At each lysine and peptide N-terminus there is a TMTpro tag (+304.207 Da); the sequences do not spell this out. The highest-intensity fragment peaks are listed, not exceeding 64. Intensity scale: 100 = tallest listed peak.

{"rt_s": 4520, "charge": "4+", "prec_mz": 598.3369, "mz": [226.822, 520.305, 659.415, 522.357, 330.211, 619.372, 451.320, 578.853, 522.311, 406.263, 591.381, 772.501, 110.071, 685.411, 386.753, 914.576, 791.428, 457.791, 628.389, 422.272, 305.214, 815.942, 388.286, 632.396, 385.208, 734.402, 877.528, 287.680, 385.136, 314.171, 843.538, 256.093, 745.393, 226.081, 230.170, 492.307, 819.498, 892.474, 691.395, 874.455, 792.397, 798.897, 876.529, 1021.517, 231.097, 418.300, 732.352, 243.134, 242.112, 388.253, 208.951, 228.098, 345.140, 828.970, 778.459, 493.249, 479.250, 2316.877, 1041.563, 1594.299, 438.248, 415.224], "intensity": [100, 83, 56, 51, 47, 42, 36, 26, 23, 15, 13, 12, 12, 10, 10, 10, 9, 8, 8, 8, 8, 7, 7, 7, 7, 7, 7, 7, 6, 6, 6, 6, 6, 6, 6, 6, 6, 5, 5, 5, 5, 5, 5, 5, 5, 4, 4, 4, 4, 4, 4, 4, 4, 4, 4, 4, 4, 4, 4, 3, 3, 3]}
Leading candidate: TNVN(deam)GTENVLEAAIHAK
P(correct): 0.99
Lower-ranked matches: none
Molecular formula: C91[13C]14H174N24[15N]4O34; Source protein: UDP-glucose 4-epimerase (capE, Q6MME2); Protein positions: 102-118; Species: Bdellovibrio bacteriovorus
Assigned peaks: 110.071 immonium H; 231.097 int(TE); 243.134 int(LE); 305.214 whole tag; 314.171 int(LEA); 330.211 y3^2+; 345.140 int(TEN); 385.208 int(LEAA); 386.753 y4^2+; 406.263 b1; 422.272 y5^2+; 451.320 y1; 457.791 y6^2+; 492.307 a2; 520.305 b2; 522.311 y7^2+; 522.357 y2; 578.853 y8^2+; 591.381 a3; 619.372 b3; 628.389 y9^2+; 659.415 y3; 685.411 y10^2+; 734.402 b4; 772.501 y4; 791.428 b5; 828.970 y13^2+; 843.538 y5; 874.455 b6-18; 892.474 b6; 914.576 y6; 1021.517 b7

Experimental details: Proteolysis was carried out with trypsin. MS instrument: Orbitrap Fusion Lumos.